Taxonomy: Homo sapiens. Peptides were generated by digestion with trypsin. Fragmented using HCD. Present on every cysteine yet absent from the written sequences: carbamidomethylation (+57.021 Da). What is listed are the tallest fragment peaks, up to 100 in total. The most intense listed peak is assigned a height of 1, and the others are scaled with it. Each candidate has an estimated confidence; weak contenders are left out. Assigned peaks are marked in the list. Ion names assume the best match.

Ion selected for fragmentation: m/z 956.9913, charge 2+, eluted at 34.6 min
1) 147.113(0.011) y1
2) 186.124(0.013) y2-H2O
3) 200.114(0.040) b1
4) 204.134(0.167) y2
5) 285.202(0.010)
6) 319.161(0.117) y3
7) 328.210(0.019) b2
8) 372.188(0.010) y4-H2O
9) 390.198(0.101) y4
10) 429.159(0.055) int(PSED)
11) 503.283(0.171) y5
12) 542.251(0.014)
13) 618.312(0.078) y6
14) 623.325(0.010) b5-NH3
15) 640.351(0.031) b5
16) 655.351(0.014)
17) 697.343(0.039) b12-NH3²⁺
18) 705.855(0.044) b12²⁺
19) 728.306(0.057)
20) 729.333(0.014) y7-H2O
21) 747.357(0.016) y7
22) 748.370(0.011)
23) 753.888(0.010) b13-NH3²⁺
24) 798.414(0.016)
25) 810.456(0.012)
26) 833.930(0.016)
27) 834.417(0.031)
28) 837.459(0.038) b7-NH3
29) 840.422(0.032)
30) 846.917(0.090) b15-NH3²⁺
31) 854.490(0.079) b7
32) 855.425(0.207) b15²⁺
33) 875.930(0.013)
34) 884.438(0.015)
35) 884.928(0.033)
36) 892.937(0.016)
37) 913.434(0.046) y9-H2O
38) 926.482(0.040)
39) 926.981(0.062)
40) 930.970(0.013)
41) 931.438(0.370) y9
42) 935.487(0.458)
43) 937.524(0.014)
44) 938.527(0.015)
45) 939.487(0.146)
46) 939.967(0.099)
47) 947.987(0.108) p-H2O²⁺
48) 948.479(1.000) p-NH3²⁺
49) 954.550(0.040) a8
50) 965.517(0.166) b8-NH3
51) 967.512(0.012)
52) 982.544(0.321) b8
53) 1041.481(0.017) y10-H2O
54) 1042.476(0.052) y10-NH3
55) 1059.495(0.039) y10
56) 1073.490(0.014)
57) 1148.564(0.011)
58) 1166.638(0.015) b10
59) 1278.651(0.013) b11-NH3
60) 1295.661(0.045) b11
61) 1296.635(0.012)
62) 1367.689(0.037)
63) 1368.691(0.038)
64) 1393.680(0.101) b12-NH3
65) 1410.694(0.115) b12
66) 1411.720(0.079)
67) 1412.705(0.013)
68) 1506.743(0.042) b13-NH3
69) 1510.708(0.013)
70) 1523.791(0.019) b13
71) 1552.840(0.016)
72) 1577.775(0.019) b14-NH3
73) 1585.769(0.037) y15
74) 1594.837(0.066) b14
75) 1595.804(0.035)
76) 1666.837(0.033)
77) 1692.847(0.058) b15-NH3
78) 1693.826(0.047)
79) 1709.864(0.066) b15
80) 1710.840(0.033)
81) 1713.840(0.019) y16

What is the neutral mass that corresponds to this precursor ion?
That works out to 1911.968 Da: (m/z − 1.00728) × 2.

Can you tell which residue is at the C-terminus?
It is lysine (K).

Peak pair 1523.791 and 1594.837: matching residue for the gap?
The step is 71.046; alanine (A) has residue mass 71.037 and matches it.

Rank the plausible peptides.
[Carbamyl]-RKPSQTLQPSEDLADGK, probability 99%

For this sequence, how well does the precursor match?
That is an error of +1.6 ppm, since the calculated m/z is 956.9898.

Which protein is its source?
PR domain zinc finger protein 2 (PRDM2, Q13029), residues 418 to 434.

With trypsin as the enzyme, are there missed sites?
1 found, after R1.